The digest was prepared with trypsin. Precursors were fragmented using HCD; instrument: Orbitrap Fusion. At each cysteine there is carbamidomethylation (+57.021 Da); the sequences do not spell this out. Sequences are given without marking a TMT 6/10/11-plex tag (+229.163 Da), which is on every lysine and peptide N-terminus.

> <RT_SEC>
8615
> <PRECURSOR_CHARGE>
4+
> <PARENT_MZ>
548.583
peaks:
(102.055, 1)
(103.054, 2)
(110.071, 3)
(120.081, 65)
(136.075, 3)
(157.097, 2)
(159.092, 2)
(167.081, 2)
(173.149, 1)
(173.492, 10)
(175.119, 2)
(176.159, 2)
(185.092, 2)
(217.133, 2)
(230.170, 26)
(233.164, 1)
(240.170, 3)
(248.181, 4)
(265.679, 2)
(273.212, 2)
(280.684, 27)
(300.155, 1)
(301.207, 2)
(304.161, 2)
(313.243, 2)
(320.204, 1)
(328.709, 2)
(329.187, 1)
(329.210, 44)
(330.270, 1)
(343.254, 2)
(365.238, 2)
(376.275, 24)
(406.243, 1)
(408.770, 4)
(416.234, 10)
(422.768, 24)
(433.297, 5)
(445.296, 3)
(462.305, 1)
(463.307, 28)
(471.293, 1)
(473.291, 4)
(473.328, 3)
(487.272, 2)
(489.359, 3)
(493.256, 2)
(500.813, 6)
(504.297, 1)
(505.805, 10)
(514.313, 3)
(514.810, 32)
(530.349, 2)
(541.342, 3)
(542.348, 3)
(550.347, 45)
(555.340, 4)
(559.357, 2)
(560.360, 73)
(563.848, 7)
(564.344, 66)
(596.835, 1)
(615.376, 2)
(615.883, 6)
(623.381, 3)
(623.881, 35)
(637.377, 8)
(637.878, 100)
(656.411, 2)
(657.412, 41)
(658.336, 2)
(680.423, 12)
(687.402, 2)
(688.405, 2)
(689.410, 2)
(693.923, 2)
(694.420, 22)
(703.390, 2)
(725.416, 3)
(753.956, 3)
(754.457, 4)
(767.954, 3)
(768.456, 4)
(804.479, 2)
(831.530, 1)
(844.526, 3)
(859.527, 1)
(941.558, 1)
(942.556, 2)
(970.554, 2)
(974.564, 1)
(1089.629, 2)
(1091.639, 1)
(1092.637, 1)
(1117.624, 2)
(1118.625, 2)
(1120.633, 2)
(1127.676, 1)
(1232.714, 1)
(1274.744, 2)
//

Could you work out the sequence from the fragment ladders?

Precursor m/z 548.583, charge 4+, neutral mass 2190.303 Da.

Reading from the C-terminal end, the y series starts at water plus a proton (19.018):
y1 376.275: +357.257 = K(+229.16)
y2 463.307: +87.032 = S
y3 560.360: +97.053 = P
y4 657.412: +97.052 = P
y5 804.479: +147.067 = F
From the last y ion to the intact peptide (MH+): 1386.83 = residues left unassigned

b series, read from the N-terminus, beginning at a proton (1.007):
b1 301.207: +300.200 = A with the terminal +229.16
b2 416.234: +115.027 = D
b3 487.272: +71.038 = A
b4 844.526: +357.254 = K(+229.16)
b ion 1127.676: +283.150 = possibly P + W
b ion 1274.744: +147.068 = F

Given the precursor mass, the b ion at 1274.744 and the y ion at 804.479 break bonds that are 113.09 apart: L/I

Combined: ADAK<gap 283.150>FLFPPSK. These steps give only the mass of each gap. L = Leu or Ile.

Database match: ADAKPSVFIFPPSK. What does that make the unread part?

PSV weighs 283.153, for the gap of 283.150.
Calculated mass 2190.302 Da; observed 2190.303 Da.

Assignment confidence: confident, 99%
Fragment annotation: [(120.081, "imm. F"), (157.097, "internal-PS-CO"), (167.081, "internal-PS-H2O"), (185.092, "internal-PS"), (230.170, "intact tag"), (273.212, "a1"), (280.684, "y3^2"), (301.207, "b1"), (320.204, "y4-H2O^2"), (329.210, "y4^2"), (376.275, "y1"), (416.234, "b2"), (422.768, "b4^2"), (445.296, "y2-H2O"), (463.307, "y2"), (471.293, "b5^2"), (487.272, "b3"), (505.805, "b6-H2O^2"), (514.810, "b6^2"), (542.348, "y3-H2O"), (555.340, "b7-H2O^2"), (560.360, "y3"), (564.344, "b7^2"), (637.878, "b8^2"), (657.412, "y4"), (694.420, "b9^2"), (767.954, "b10^2"), (768.456, "b10^2 isotope"), (804.479, "y5"), (844.526, "b4"), (1127.676, "b7"), (1232.714, "y9-H2O"), (1274.744, "b8")]